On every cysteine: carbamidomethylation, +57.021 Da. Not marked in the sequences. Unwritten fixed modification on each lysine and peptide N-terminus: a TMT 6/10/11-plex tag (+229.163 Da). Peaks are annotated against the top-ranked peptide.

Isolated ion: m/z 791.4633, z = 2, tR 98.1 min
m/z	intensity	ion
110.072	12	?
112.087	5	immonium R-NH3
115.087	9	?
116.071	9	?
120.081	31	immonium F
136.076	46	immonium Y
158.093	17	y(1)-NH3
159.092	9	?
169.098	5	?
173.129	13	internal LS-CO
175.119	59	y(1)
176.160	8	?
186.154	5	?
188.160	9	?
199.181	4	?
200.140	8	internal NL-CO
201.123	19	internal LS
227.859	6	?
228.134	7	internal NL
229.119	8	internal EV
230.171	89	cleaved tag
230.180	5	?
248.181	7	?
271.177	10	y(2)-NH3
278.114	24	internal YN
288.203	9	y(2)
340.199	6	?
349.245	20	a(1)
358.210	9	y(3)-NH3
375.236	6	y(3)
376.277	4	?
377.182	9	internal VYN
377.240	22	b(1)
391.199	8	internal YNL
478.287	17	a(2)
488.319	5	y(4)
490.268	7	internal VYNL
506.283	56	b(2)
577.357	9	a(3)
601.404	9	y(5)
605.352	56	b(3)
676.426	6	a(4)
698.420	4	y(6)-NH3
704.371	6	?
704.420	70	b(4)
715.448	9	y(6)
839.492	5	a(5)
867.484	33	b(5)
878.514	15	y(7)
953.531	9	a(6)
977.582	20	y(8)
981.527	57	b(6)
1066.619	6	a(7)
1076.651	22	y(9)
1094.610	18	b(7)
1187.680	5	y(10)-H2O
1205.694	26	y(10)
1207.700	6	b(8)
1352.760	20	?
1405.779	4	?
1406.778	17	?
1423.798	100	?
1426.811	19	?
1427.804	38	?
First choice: FEVVYNLLSLR
How sure: firm, 99%
Next best: -
Chemical formula: C72[13C]4H121N16[15N]O19; Error: -0.6 ppm; Share of listed intensity explained: 75%; Bond coverage: 10 of 10; Observed mass: 1580.912 Da

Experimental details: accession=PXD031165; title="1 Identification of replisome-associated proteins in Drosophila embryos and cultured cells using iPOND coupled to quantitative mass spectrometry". The sample was sourced from Drosophila melanogaster. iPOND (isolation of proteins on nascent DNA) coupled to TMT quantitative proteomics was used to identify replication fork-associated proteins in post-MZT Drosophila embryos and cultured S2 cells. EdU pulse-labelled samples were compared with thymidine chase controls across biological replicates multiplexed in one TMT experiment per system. Experimental condition: extract: iPOND streptavidin pull-down of EdU-labelled nascent chromatin; multiplexed conditions: EdU pulse and thymidine chase replicates. The protease used was trypsin. Precursors were fragmented using HCD.